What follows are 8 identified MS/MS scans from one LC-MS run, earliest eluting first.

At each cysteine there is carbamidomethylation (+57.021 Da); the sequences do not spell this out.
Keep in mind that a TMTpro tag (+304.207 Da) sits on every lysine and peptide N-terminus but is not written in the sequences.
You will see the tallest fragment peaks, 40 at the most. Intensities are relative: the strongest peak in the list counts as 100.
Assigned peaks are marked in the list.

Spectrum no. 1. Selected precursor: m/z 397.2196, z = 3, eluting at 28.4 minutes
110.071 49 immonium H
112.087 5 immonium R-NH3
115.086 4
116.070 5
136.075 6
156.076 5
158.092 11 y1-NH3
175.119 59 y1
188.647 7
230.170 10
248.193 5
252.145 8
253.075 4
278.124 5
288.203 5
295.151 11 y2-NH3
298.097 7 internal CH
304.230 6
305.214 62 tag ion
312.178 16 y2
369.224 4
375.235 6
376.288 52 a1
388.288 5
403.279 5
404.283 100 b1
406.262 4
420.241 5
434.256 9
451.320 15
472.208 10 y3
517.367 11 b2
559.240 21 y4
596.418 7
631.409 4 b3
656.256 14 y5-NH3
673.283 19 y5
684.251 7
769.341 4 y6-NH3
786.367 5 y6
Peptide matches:
- VINSCHR (confident)
Mods: only the fixed ones; Bond coverage: 6 of 6; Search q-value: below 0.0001

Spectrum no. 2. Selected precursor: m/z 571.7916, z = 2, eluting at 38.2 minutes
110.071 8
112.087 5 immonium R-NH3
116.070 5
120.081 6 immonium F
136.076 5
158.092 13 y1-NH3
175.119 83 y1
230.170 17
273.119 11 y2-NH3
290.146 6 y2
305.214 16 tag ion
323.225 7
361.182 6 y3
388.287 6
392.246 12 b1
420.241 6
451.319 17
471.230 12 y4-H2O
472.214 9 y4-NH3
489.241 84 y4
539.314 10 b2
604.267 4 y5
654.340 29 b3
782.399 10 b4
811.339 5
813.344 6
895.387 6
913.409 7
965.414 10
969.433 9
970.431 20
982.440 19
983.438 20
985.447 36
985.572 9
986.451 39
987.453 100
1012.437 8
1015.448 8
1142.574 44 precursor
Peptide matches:
- SFDQADR (confident)
Mods: only the fixed ones; Bond coverage: 6 of 6; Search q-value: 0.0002

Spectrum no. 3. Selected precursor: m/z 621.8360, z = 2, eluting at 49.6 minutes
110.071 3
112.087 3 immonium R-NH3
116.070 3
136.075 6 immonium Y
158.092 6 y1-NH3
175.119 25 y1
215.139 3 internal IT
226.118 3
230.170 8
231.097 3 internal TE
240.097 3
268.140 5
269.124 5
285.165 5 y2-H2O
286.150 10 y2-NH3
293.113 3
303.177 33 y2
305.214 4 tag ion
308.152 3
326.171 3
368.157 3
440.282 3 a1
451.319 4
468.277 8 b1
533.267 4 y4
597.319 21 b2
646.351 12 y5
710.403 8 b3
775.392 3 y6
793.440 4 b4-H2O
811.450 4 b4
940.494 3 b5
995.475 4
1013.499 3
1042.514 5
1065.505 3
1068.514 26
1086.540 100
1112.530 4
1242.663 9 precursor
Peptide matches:
- YEITEQR (confident)
Mods: only the fixed ones; Bond coverage: 6 of 6; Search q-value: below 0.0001

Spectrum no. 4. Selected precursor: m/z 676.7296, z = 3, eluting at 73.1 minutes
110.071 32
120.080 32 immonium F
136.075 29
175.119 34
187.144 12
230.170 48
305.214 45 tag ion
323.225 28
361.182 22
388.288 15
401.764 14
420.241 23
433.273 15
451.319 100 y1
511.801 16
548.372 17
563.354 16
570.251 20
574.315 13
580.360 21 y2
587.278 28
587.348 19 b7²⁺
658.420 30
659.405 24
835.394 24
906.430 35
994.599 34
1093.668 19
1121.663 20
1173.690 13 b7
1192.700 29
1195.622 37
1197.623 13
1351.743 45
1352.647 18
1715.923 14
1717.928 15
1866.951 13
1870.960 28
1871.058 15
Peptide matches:
- RQQILTEFQEK (fairly confident)
Mods: only the fixed ones; Bond coverage: 3 of 10; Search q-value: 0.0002

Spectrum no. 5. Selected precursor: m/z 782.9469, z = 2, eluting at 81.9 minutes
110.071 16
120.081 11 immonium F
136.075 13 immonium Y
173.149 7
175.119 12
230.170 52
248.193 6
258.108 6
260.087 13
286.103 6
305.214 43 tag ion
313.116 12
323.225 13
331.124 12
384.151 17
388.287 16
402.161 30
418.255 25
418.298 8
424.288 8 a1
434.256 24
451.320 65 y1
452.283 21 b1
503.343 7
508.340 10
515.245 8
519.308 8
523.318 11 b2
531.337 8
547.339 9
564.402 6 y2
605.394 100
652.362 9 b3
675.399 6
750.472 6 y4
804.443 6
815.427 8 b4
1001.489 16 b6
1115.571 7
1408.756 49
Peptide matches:
- FAEYGEIK (confident)
Mods: only the fixed ones; Bond coverage: 6 of 7; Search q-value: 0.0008

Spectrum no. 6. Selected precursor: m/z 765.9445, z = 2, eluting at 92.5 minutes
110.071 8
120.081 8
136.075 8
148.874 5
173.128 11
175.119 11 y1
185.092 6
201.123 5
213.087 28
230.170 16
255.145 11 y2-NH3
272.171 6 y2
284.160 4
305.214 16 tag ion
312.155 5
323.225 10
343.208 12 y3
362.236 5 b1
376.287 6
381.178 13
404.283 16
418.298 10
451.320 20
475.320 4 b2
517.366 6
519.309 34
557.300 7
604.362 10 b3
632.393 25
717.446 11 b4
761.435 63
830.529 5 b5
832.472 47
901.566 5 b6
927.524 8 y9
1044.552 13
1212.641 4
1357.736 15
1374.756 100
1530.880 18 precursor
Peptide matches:
- GLELLAASEAPR (fairly confident)
Mods: only the fixed ones; Bond coverage: 9 of 11; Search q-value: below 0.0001

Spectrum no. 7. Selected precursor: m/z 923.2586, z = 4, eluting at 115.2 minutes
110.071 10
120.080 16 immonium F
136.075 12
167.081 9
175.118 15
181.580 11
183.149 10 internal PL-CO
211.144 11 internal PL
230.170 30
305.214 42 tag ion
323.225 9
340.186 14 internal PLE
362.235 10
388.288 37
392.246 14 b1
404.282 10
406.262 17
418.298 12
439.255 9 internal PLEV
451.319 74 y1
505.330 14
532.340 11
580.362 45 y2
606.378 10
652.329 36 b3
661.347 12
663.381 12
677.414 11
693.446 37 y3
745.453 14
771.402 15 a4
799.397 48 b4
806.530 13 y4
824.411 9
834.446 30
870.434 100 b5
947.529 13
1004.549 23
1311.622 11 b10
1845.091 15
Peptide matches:
- SMEFAPSEGAGTQDSTKPLEVLLLEK (fairly confident)
Mods: only the fixed ones; Bond coverage: 9 of 25; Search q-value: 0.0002

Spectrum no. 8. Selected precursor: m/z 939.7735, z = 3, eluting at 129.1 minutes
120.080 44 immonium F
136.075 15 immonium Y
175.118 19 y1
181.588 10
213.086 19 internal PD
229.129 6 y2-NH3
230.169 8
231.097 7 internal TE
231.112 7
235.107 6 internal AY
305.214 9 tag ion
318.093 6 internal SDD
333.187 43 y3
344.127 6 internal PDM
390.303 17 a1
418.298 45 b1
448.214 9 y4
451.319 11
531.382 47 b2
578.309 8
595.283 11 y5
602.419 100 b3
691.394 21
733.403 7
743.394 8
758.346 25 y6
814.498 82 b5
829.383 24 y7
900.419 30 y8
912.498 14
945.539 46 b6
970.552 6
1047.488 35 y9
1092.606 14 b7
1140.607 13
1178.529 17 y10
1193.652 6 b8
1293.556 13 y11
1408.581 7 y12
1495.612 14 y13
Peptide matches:
- ILAPDMFTESDDMFAAYFDSAR (confident)
Mods: only the fixed ones; Bond coverage: 19 of 21; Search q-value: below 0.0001

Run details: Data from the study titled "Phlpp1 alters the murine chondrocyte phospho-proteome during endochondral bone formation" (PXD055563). The sample analysed here came from Mus musculus. Conditions of this sample: material: chondrocytes; extract: total protein (unenriched); fraction: 05. The digest was prepared with trypsin. Source instrument: Orbitrap Fusion Lumos.